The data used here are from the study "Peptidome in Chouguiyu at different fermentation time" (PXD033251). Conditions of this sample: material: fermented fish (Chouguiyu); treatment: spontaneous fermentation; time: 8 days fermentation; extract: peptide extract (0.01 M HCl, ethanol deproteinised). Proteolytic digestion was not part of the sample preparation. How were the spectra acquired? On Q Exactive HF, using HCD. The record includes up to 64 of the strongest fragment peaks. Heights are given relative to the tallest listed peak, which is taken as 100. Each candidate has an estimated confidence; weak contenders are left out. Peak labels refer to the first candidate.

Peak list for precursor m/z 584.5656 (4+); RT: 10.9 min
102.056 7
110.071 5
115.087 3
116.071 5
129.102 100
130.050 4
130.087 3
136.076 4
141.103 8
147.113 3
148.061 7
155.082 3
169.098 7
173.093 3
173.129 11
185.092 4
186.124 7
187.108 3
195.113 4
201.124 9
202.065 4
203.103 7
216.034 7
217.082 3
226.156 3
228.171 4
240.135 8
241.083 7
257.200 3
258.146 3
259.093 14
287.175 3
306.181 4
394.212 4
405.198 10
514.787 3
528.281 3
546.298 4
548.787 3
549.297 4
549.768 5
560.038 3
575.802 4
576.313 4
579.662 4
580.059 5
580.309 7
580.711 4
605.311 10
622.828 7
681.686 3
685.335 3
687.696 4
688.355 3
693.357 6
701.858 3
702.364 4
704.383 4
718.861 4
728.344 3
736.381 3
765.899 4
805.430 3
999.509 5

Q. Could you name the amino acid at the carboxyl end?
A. Glutamate (E)

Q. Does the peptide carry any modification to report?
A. No.

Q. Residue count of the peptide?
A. It has 22 residues.

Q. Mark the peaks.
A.
148.06 y1 +E
405.20 y3 +KE
203.10 y3 2+
605.31 y5 +TV
704.38 y6 +V
805.43 y7 +T
546.30 y10 2+ +TGK
718.86 y13 2+ +ETD
736.38 y21 3+
257.20 b2 +KK
129.10 b2 2+
514.79 b10 2+
622.83 b12 2+ +TD
701.86 b14 2+ +TG
765.90 b15 2+ +K
130.05 y1-H2O
259.09 y2-H2O
394.21 y7-H2O 2+
306.18 b6-NH3 2+
693.36 b14-NH3 2+
580.06 p-H2O 4+
580.31 p-NH3 4+
155.08 int(AT-H2O)
173.09 int(AT)
173.13 int(TV-CO)
186.12 int(GK)
201.12 int(TV)
217.08 int(TD)
228.17 int(VK)
240.14 int(KE-H2O)
258.15 int(KE)
102.06 imm E
702.36 b14 2+ iso1

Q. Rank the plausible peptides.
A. KKEGGKATVETDTGKTVTVKEE
ID confidence: 99%

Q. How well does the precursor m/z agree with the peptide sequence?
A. From the calculated m/z, 584.5642, an error of +2.3 ppm follows.